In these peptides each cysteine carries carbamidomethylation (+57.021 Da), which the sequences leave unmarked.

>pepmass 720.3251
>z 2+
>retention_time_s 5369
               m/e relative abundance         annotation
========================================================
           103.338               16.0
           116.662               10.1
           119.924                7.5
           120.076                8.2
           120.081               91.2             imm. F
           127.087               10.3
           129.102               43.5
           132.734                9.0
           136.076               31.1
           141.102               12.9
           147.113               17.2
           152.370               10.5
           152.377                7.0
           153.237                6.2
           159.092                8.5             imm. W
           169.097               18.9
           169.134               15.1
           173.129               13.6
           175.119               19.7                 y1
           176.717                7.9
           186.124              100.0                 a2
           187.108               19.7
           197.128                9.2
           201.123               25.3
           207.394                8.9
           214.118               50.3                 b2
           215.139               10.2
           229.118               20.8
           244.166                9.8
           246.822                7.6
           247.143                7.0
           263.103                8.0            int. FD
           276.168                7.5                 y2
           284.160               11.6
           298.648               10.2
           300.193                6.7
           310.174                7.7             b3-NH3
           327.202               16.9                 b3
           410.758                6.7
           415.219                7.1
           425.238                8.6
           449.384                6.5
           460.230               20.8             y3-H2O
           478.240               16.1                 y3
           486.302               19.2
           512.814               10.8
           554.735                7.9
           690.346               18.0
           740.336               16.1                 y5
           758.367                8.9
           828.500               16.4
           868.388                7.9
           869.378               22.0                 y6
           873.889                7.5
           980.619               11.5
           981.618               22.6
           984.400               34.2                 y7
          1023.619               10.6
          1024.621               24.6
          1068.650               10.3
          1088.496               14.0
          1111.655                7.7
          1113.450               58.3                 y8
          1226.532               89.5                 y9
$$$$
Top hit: NVLEDEFDW(ox)TR (confidence 90%)
Modified residues: oxidation on W9 | Formula: C63H90N16O23 | Precursor error: -0.6 ppm | Backbone bonds with an ion: 8 of 10 | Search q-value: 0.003 | Measured neutral mass: 1438.636 Da

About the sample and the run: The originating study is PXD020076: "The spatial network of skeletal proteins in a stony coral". The sample derives from Stylophora pistillata. Conditions of this sample: material: skeleton (cleaned skeletal powder); treatment: BS3 cross-linking; extract: EDTA-soluble skeletal organic matrix. Digest: trypsin. Instrument used: Q Exactive HF.